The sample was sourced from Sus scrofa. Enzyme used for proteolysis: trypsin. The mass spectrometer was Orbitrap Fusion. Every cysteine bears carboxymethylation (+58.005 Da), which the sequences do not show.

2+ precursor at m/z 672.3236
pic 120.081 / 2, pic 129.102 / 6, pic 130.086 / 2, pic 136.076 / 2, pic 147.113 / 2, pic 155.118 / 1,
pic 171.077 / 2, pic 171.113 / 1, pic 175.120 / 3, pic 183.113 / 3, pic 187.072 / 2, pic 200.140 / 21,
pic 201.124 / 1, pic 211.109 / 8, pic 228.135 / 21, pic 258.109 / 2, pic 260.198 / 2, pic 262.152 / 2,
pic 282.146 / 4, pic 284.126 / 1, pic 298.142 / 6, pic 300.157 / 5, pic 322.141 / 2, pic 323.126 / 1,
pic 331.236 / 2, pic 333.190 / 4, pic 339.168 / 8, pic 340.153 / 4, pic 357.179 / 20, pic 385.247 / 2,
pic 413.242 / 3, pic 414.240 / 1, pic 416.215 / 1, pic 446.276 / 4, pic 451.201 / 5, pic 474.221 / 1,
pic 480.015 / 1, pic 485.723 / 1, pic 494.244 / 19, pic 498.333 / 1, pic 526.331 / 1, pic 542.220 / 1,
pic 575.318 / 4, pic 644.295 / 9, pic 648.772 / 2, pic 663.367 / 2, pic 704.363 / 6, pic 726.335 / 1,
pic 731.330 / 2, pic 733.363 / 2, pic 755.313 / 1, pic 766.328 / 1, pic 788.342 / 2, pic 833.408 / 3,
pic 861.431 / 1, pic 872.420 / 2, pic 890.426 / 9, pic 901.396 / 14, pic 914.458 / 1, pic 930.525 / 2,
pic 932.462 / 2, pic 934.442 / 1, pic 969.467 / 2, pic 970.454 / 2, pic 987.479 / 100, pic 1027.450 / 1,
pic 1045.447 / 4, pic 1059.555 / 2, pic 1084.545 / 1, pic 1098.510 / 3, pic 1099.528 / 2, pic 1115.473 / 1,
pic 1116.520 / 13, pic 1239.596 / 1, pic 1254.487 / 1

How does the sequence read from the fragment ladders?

For the precursor at m/z 672.3236 in charge state 2+, the neutral mass is 1342.633 Da.

With water plus a proton (19.018) as the starting point, the y ladder from the C-terminus reads:
y1 175.120: +156.102 = R
y2 262.152: +87.032 = S
y3 333.190: +71.038 = A
y4 446.276: +113.086 = L/I
y5 575.318: +129.042 = E
y6 704.363: +129.045 = E
y7 833.408: +129.045 = E
y8 890.426: +57.018 = G
y9 987.479: +97.053 = P
y10 1116.520: +129.041 = E
Spacing between the final y ion and MH+: 227.12 = a mass that would fit A + R, or L/I + N, or Q + V

b ladder as read from the N-terminus, with a proton (1.007) as the base:
b2 228.135: +227.128 = a mass that would fit A + R, or L/I + N, or Q + V
b3 357.179: +129.044 = E

That gives [227.128 Da]EPGEEELASR; these steps do not settle the rest. Each L may be isoleucine.

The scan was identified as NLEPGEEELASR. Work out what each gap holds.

227.128: NL, 227.127 by calculation
Calculated mass 1342.636 Da; observed 1342.633 Da.

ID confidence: very strong, 99%
Assignments: 175.120 is y1, 262.152 is y2, 333.190 is y3, 446.276 is y4, 575.318 is y5, 704.363 is y6, 833.408 is y7, 890.426 is y8, 987.479 is y9, 494.244 is y9++, 1116.520 is y10, 228.135 is b2, 357.179 is b3, 872.420 is y8-H2O, 969.467 is y9-H2O, 970.454 is y9-NH3, 1098.510 is y10-H2O, 211.109 is b2-NH3, 339.168 is b3-H2O, 340.153 is b3-NH3, 200.140 is a2, 187.072 is internal GE, 284.126 is internal EPG